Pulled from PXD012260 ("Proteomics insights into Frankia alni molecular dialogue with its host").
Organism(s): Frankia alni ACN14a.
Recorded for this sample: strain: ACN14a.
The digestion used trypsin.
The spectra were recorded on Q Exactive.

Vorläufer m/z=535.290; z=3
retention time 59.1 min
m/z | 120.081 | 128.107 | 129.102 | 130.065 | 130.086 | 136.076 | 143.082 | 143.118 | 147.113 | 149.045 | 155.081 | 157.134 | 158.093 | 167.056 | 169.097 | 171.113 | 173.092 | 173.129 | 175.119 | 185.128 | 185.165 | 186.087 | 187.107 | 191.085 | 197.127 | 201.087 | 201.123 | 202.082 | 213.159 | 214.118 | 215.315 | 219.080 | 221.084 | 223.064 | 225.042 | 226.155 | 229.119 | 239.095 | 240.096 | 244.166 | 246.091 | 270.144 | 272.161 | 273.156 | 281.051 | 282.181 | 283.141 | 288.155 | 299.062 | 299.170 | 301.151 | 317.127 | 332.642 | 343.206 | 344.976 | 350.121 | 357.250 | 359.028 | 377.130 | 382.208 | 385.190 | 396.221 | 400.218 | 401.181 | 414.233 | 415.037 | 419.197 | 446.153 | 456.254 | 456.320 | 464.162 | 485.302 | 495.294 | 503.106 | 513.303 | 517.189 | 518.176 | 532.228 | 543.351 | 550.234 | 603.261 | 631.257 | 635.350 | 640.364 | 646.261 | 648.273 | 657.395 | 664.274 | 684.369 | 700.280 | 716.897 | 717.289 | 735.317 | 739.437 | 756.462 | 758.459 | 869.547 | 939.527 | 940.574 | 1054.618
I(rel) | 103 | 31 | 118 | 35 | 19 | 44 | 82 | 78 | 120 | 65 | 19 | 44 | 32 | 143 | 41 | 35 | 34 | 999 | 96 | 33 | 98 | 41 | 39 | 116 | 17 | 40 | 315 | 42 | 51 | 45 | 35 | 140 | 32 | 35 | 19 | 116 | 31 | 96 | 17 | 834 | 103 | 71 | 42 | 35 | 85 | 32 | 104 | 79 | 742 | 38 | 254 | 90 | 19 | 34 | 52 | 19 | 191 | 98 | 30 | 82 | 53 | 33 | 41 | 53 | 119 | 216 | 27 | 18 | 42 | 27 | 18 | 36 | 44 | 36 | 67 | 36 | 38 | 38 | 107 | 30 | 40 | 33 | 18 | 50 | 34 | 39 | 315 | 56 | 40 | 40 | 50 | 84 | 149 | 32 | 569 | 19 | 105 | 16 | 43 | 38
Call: SLSMMNAIVNSVLPK, 99%
PTMs: none; Monoisotopic mass: 1602.8473 Da; Intensity explained: 64%; Bond coverage: 13 of 14; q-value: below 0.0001; Protein: Adrenodoxin reductase (FRAAL2849, Q0RLW0); Protein positions: 178-192; Species: Frankia alni; Observed mass: 1602.848 Da; Residues the ladder does not order: S1-L2
Annotated peaks: 129.102 (y1-H2O), 130.086 (y1-NH3), 147.113 (y1), 157.134 (int. AI-CO), 158.093 (int. NA-CO), 169.097 (int. SV-H2O), 173.129 (a2), 185.128 (int. AI), 185.165 (int. IV-CO), 186.087 (int. NA), 187.107 (int. SV), 191.085 (int. SM-CO), 201.123 (b2), 202.082 (int. NS), 213.159 (int. IV), 214.118 (int. VN), 219.080 (int. SM), 226.155 (y2-H2O), 244.166 (y2), 246.091 (int. MN), 270.144 (b3-H2O), 283.141 (int. VNS-H2O), 288.155 (b3), 299.170 (int. NAI), 301.151 (int. VNS), 317.127 (int. MNA), 350.121 (int. SMM), 357.250 (y3), 377.130 (int. MMN), 400.218 (int. VNSV), 401.181 (b4-H2O), 414.233 (int. IVNS), 419.197 (b4), 456.320 (y4), 464.162 (int. SMMN), 532.228 (b5-H2O), 543.351 (y5), 550.234 (b5), 640.364 (y6-NH3), 657.395 (y6), 664.274 (b6), 735.317 (b7), 739.437 (y7-NH3), 756.462 (y7), 869.547 (y8), 940.574 (y9), 1054.618 (y10)